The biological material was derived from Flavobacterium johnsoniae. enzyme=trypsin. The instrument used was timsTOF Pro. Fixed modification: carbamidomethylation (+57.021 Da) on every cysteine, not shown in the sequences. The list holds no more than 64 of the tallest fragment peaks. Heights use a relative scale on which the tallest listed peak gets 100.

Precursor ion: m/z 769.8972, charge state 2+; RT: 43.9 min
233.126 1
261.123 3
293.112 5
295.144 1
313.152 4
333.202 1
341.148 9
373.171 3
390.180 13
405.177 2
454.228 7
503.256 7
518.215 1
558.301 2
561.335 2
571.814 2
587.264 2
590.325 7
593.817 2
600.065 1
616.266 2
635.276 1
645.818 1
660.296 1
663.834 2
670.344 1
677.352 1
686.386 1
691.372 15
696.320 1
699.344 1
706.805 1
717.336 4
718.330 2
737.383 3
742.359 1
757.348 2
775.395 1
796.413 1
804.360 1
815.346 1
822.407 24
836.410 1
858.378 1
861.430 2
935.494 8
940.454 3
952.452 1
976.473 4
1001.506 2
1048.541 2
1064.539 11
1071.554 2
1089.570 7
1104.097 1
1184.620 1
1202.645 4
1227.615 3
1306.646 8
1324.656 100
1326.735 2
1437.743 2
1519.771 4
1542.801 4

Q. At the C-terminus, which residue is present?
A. Arginine (R)

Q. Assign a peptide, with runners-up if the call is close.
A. TIPYEIMTSISQR (0.99)

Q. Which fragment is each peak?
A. 233.126 PY-CO internal | 261.123 PY internal | 293.112 YE internal | 590.325 y5 | 691.372 y6 | 822.407 y7 | 935.494 y8 | 1064.539 y9 | 1227.615 y10 | 1306.646 y11-H2O | 1324.656 y11 | 1437.743 y12

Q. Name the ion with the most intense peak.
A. m/z 1324.656 is due to y11, that is, the last 11 residues (PYEIMTSISQR), charge 1+.

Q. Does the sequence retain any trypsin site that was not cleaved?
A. The peptide contains none.

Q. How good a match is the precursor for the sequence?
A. Compared with the calculated m/z (769.8978), the error amounts to -0.8 ppm.